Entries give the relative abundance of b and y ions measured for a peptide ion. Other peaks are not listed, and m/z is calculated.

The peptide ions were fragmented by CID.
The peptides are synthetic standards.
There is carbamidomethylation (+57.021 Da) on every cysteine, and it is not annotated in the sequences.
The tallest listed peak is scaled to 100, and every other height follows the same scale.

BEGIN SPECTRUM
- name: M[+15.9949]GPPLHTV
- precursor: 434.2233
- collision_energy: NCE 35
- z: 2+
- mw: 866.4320
peak_mz | norm. int. [%] | Ion
205.064 | 48.8 | b2
219.134 | 17.1 | y2
302.117 | 9.8 | b3
325.160 | 9.8 | b6++
332.195 | 75.6 | y6++
356.193 | 26.8 | y3
375.684 | 63.4 | b7++
399.170 | 2.4 | b4
469.277 | 9.8 | y4
512.254 | 21.9 | b5
566.330 | 39.0 | y5
649.313 | 21.9 | b6
663.382 | 100.0 | y6
720.404 | 14.6 | y7
750.360 | 4.9 | b7
END SPECTRUM

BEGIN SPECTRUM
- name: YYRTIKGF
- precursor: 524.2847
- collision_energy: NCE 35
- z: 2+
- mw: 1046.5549
peak_mz | norm. int. [%] | Ion
166.086 | 15.0 | y1
223.108 | 32.0 | y2
327.134 | 4.0 | b2
351.203 | 23.0 | y3
361.221 | 2.0 | y6++
413.235 | 35.0 | b6++
441.745 | 72.0 | b7++
442.753 | 35.0 | y7++
464.287 | 3.0 | y4
483.235 | 11.0 | b3
565.334 | 4.0 | y5
584.283 | 8.0 | b4
697.367 | 100.0 | b5
721.436 | 20.0 | y6
825.462 | 79.0 | b6
882.483 | 5.0 | b7
884.499 | 5.0 | y7
END SPECTRUM

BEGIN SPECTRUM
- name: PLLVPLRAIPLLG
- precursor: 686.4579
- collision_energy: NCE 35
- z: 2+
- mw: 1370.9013
peak_mz | norm. int. [%] | Ion
211.144 | 10.0 | b2
302.207 | 1.0 | y3
324.228 | 24.0 | b3
395.271 | 12.0 | b7++
399.260 | 46.0 | y4
423.297 | 24.0 | b4
426.787 | 1.0 | y8++
430.789 | 3.0 | b8++
475.313 | 1.0 | y9++
487.331 | 5.0 | b9++
512.344 | 5.0 | y5
520.349 | 3.0 | b5
535.858 | 21.0 | b10++
581.390 | 2.0 | y11++
583.381 | 8.0 | y6
592.400 | 37.0 | b11++
633.433 | 4.0 | b6
637.932 | 2.0 | y12++
648.942 | 100.0 | b12++
739.482 | 1.0 | y7
789.535 | 4.0 | b7
852.567 | 1.0 | y8
860.572 | 6.0 | b8
949.619 | 69.0 | y9
973.656 | 98.0 | b9
1048.688 | 10.0 | y10
1070.708 | 1.0 | b10
1161.772 | 8.0 | y11
1183.792 | 9.0 | b11
END SPECTRUM

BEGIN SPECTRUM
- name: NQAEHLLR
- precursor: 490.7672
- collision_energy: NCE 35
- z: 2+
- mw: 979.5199
peak_mz | norm. int. [%] | Ion
175.119 | 10.3 | y1
243.109 | 39.7 | b2
269.677 | 1.3 | y4++
288.203 | 11.5 | y2
314.146 | 15.4 | b3
334.198 | 5.1 | y5++
347.169 | 7.7 | b6++
369.716 | 16.7 | y6++
401.287 | 16.7 | y3
403.711 | 1.3 | b7++
433.746 | 12.8 | y7++
443.188 | 10.3 | b4
538.346 | 29.5 | y4
580.247 | 7.7 | b5
667.389 | 37.2 | y5
693.331 | 7.7 | b6
738.426 | 100.0 | y6
806.416 | 11.5 | b7
END SPECTRUM

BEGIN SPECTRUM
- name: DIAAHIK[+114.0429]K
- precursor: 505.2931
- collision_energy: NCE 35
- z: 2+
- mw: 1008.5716
peak_mz | norm. int. [%] | Ion
147.113 | 2.0 | y1
229.118 | 34.0 | b2
254.629 | 1.0 | b5++
300.155 | 32.0 | b3
320.200 | 21.0 | y4++
355.719 | 33.0 | y5++
371.193 | 12.0 | b4
389.251 | 29.0 | y2
391.238 | 100.0 | y6++
432.240 | 2.0 | b7++
447.780 | 77.0 | y7++
508.251 | 2.0 | b5
621.336 | 17.0 | b6
639.394 | 68.0 | y4
710.431 | 45.0 | y5
781.468 | 57.0 | y6
863.473 | 23.0 | b7
END SPECTRUM

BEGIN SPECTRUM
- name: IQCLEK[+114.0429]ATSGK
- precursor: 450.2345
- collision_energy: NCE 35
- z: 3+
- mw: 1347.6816
peak_mz | norm. int. [%] | Ion
147.113 | 1.0 | y1
204.134 | 5.0 | y2
242.150 | 23.0 | b2
291.166 | 13.0 | y3
353.198 | 31.0 | y6++
392.214 | 38.0 | y4
402.181 | 14.0 | b3
417.719 | 11.0 | y7++
443.726 | 8.0 | b6++
463.251 | 42.0 | y5
474.261 | 12.0 | y8++
479.245 | 2.0 | b7++
515.265 | 11.0 | b4
529.769 | 3.0 | b8++
554.277 | 100.0 | y9++
573.285 | 3.0 | b9++
601.795 | 2.0 | b10++
618.306 | 47.0 | y10++
644.307 | 14.0 | b5
705.389 | 11.0 | y6
834.432 | 4.0 | y7
END SPECTRUM

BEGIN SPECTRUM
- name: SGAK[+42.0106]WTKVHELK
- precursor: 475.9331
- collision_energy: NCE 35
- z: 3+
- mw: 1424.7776
peak_mz | norm. int. [%] | Ion
145.061 | 7.0 | b2
147.113 | 6.0 | y1
216.098 | 6.0 | b3
260.197 | 14.0 | y2
263.653 | 5.0 | y4++
286.645 | 1.0 | b5++
313.187 | 6.0 | y5++
337.169 | 3.0 | b6++
377.235 | 6.0 | y6++
386.203 | 15.0 | b4
389.239 | 10.0 | y3
401.216 | 5.0 | b7++
427.758 | 34.0 | y7++
450.751 | 16.0 | b8++
519.280 | 8.0 | b9++
520.798 | 47.0 | y8++
526.298 | 19.0 | y4
572.283 | 9.0 | b5
583.801 | 46.0 | b10++
605.851 | 70.0 | y9++
625.367 | 15.0 | y5
640.343 | 30.0 | b11++
641.369 | 100.0 | y10++
669.880 | 86.0 | y11++
673.330 | 50.0 | b6
753.462 | 3.0 | y6
801.425 | 3.0 | b7
900.494 | 3.0 | b8
1040.589 | 1.0 | y8
END SPECTRUM

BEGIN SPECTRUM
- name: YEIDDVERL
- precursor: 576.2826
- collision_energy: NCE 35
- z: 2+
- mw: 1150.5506
peak_mz | norm. int. [%] | Ion
288.203 | 6.0 | y2
293.113 | 66.0 | b2
406.197 | 11.0 | b3
417.246 | 14.0 | y3
430.230 | 4.0 | y7++
494.751 | 1.0 | y8++
510.735 | 25.0 | b8++
516.314 | 10.0 | y4
521.224 | 6.0 | b4
631.341 | 13.0 | y5
636.251 | 5.0 | b5
735.320 | 4.0 | b6
746.368 | 49.0 | y6
859.452 | 100.0 | y7
864.362 | 4.0 | b7
988.495 | 4.0 | y8
1020.463 | 2.0 | b8
END SPECTRUM

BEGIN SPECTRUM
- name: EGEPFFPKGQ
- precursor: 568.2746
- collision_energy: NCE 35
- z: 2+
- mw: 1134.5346
peak_mz | norm. int. [%] | Ion
187.071 | 3.0 | b2
204.098 | 1.0 | y2
316.114 | 17.0 | b3
332.193 | 4.0 | y3
410.721 | 67.0 | y7++
413.167 | 2.0 | b4
429.246 | 100.0 | y4
466.729 | 1.0 | b8++
475.243 | 6.0 | y8++
495.240 | 5.0 | b9++
503.753 | 8.0 | y9++
560.235 | 19.0 | b5
576.314 | 18.0 | y5
707.304 | 27.0 | b6
723.382 | 5.0 | y6
804.356 | 2.0 | b7
820.435 | 77.0 | y7
989.473 | 2.0 | b9
END SPECTRUM

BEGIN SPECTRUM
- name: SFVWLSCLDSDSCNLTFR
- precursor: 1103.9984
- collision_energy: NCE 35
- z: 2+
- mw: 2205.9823
peak_mz | norm. int. [%] | Ion
322.187 | 5.0 | y2
334.176 | 2.0 | b3
423.235 | 39.0 | y3
520.255 | 12.0 | b4
536.319 | 10.0 | y4
607.759 | 2.0 | y10++
633.340 | 26.0 | b5
650.362 | 17.0 | y5
720.372 | 12.0 | b6
744.316 | 7.0 | y12++
787.832 | 5.0 | y13++
810.393 | 26.0 | y6
844.374 | 12.0 | y14++
880.402 | 13.0 | b7
897.425 | 71.0 | y7
937.414 | 88.0 | y15++
986.948 | 16.0 | y16++
993.486 | 25.0 | b8
1012.452 | 31.0 | y8
1060.482 | 8.0 | y17++
1099.484 | 1.0 | y9
1108.513 | 5.0 | b9
1195.545 | 12.0 | b10
1214.511 | 92.0 | y10
1310.572 | 25.0 | b11
1327.595 | 37.0 | y11
1397.604 | 13.0 | b12
1487.625 | 46.0 | y12
1557.635 | 18.0 | b13
1574.657 | 100.0 | y13
1671.678 | 8.0 | b14
1687.741 | 30.0 | y14
1784.762 | 35.0 | b15
1873.821 | 5.0 | y15
1885.810 | 12.0 | b16
END SPECTRUM

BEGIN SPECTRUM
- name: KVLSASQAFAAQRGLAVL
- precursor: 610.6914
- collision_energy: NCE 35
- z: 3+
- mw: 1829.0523
peak_mz | norm. int. [%] | Ion
231.170 | 4.0 | y2
302.207 | 4.0 | y3
472.313 | 2.0 | y5
502.282 | 1.0 | b10++
537.801 | 1.0 | b11++
601.830 | 3.0 | b12++
679.881 | 9.0 | b13++
708.391 | 4.0 | b14++
764.933 | 35.0 | b15++
800.452 | 100.0 | b16++
801.952 | 10.0 | y16++
849.986 | 49.0 | b17++
851.486 | 9.0 | y17++
END SPECTRUM

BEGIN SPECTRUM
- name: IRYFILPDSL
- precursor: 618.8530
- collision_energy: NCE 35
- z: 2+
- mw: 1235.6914
peak_mz | norm. int. [%] | Ion
219.134 | 2.0 | y2
270.192 | 2.0 | b2
431.214 | 79.0 | y4
452.276 | 3.0 | b7++
544.298 | 40.0 | y5
553.306 | 28.0 | b9++
562.311 | 2.0 | y9++
580.324 | 3.0 | b4
657.382 | 2.0 | y6
693.408 | 29.0 | b5
806.492 | 100.0 | b6
967.513 | 3.0 | y8
1018.572 | 4.0 | b8
1105.604 | 2.0 | b9
END SPECTRUM